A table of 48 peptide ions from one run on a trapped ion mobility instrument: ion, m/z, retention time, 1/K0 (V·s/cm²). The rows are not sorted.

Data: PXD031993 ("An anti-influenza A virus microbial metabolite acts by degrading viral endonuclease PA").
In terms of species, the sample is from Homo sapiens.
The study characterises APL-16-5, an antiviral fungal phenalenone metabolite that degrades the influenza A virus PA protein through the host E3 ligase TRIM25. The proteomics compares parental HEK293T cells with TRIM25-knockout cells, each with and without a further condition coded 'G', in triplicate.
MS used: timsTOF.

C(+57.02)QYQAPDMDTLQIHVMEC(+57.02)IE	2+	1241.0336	76.5	1.299
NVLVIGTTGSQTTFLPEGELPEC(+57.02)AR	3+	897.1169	75.1	1.026
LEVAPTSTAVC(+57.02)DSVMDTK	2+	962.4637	48.0	1.171
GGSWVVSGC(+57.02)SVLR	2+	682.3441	49.9	0.988
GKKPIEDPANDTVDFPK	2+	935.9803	28.5	1.122
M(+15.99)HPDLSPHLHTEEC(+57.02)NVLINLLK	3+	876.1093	63.1	1.012
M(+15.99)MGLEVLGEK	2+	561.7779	47.4	0.869
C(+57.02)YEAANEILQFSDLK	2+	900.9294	71.7	1.114
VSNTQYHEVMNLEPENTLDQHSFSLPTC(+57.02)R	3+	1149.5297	59.2	1.120
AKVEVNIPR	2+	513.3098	23.1	0.853
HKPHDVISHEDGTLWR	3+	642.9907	19.1	0.905
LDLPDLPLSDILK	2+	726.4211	87.7	1.030
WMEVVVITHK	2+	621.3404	48.0	0.963
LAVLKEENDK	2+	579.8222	14.9	0.937
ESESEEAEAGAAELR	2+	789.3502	26.3	1.017
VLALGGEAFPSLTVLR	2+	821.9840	82.1	1.134
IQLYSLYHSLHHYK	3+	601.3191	40.8	0.885
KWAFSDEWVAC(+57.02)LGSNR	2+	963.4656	67.4	1.154
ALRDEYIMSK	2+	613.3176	23.6	0.946
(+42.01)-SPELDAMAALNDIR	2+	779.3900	37.2	1.061
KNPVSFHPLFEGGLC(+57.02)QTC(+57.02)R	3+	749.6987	47.7	0.923
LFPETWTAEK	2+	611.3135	50.1	0.917
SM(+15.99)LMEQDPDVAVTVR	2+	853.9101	43.9	1.070
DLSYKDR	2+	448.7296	9.3	0.806
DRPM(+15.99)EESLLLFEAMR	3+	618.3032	72.4	0.912
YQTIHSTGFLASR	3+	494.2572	32.1	0.775
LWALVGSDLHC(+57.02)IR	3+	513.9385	60.1	0.855
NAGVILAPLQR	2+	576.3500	49.2	0.912
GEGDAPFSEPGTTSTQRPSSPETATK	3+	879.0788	26.2	0.991
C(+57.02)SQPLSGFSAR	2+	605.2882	30.3	0.930
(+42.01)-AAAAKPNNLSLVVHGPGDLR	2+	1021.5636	50.9	1.244
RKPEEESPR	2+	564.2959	5.5	0.882
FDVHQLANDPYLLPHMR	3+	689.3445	65.2	0.953
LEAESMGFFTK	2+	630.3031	53.8	0.935
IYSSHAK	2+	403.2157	5.5	0.787
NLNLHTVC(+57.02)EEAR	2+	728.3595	27.1	1.021
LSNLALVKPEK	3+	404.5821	29.1	0.777
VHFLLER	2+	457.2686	35.3	0.829
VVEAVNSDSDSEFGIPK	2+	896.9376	45.6	1.115
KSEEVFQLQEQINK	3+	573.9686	37.9	0.800
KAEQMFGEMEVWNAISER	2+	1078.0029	71.5	1.212
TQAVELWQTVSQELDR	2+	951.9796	80.3	1.142
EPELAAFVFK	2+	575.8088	71.7	0.880
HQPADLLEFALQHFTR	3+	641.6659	83.2	0.937
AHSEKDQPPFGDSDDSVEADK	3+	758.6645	18.4	0.901
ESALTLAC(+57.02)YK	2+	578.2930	38.4	0.897
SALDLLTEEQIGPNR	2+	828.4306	63.6	1.084
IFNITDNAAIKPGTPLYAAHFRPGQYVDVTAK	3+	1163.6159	64.2	1.237